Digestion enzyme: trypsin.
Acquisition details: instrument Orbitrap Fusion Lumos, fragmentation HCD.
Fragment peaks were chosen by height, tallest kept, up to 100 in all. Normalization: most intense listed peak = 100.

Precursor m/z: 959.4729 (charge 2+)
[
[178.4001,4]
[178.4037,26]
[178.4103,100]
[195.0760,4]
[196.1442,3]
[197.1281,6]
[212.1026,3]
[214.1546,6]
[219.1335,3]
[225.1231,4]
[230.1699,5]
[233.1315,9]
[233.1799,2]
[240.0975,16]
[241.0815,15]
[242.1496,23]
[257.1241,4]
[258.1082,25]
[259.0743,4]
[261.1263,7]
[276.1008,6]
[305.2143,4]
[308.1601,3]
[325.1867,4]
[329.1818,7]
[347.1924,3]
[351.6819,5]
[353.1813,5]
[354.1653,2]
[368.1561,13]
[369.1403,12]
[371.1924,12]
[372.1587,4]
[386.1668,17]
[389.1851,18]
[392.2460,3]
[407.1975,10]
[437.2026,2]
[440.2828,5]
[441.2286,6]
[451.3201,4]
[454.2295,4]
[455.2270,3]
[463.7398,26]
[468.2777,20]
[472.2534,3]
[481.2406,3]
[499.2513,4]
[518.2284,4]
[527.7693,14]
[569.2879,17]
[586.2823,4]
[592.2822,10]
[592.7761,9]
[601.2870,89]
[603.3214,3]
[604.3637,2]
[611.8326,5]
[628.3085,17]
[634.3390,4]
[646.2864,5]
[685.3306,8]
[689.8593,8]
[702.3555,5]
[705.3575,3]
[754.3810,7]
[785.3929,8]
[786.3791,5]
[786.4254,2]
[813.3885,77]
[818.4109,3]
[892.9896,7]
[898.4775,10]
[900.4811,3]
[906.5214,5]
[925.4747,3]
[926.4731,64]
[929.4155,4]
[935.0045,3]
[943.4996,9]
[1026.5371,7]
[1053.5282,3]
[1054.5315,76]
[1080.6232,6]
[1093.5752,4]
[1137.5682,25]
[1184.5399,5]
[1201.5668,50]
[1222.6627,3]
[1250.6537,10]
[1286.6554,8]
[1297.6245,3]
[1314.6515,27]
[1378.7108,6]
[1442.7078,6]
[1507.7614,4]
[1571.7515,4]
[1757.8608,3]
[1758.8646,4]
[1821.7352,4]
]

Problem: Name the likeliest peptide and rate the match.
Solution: [TMTpro]-YC[Carbamidomethyl]GQLQM[Oxidation]IQEQIS
Estimated confidence: 99%

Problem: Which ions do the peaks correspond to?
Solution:
b4	813.3885
b6	1054.5315
b5	926.4731
b7	1201.5668
b8	1314.6515
b7-CH4SO	1137.5682
b1	468.2777
int. LQM[Oxidation]	389.1851
int. QEQ	386.1668
b2	628.3085
int. QEQ-H2O	368.1561
int. IQE	371.1924
b8-CH4SO	1250.6537
a5	898.4775
a4	785.3929
b3	685.3306
a8	1286.6554
a6	1026.5371
y3-H2O	329.1818
b9	1442.7078
b9-CH4SO	1378.7108
int. IQE-H2O	353.1813
b7-NH3	1184.5399
a1	440.2828
tag ion	305.2143
b10-CH4SO	1507.7614
int. M[Oxidation]IQE	518.2284
b10	1571.7515
y5-H2O	586.2823
int. IQEQ	499.2513
y3	347.1924
y2	219.1335
b8-NH3	1297.6245

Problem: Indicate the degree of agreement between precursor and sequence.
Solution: The calculated value is m/z 959.4721, and the resulting error is +0.8 ppm.

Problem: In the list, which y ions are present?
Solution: y2 and y3.